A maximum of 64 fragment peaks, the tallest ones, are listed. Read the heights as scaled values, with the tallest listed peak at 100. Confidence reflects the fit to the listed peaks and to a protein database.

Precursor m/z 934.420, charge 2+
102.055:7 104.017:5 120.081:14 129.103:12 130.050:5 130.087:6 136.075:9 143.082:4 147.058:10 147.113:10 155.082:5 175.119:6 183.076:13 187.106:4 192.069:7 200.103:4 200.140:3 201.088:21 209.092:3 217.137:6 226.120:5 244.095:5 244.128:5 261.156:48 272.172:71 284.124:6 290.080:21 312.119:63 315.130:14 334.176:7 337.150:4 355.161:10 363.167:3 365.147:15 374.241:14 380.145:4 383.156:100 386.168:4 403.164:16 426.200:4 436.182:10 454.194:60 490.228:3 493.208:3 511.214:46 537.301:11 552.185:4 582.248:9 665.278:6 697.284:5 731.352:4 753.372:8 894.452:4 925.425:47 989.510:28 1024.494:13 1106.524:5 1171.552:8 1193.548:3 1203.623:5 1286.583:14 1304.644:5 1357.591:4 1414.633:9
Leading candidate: EAE[Dehydrated]AAGADFVGDTDYINK (85%)
Molecular formula: C81H118N20O31; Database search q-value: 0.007; Protein: Large ribosomal subunit protein uL1 (rplA, Q06797); Location: 86-103; Measured neutral mass: 1866.825 Da; Order not fixed by the main ion series: E1-A2, G11-D12, T13-D14
Labelled peaks: [(102.055, "a1"), (120.081, "Imm-F"), (129.103, "y1-H2O"), (130.087, "y1-NH3"), (136.075, "Imm-Y"), (143.082, "int(AA)"), (147.113, "y1"), (183.076, "b2-H2O"), (200.103, "int(AAG)"), (201.088, "b2"), (244.095, "int(GAD)"), (244.128, "y2-NH3"), (261.156, "y2"), (284.124, "a3"), (312.119, "b3"), (315.130, "int(AGAD)"), (355.161, "a4"), (365.147, "b4-H2O"), (374.241, "y3"), (380.145, "int(TDY)"), (383.156, "b4"), (426.200, "a5"), (436.182, "b5-H2O"), (454.194, "b5"), (493.208, "b6-H2O"), (511.214, "b6"), (537.301, "y4"), (582.248, "b7"), (697.284, "b8"), (753.372, "y6"), (925.425, "y8"), (1024.494, "y9"), (1171.552, "y10"), (1286.583, "y11"), (1414.633, "y13")]

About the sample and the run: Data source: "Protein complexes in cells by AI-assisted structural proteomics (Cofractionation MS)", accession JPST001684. The sample comes from Bacillus subtilis subsp. subtilis str. 168. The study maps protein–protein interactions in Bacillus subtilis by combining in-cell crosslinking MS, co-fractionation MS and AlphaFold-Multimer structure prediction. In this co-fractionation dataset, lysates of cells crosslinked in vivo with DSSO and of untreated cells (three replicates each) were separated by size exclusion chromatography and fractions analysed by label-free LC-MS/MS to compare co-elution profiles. Recorded for this sample: strain: 168. Proteolysis: trypsin. Analysis was carried out on Q Exactive.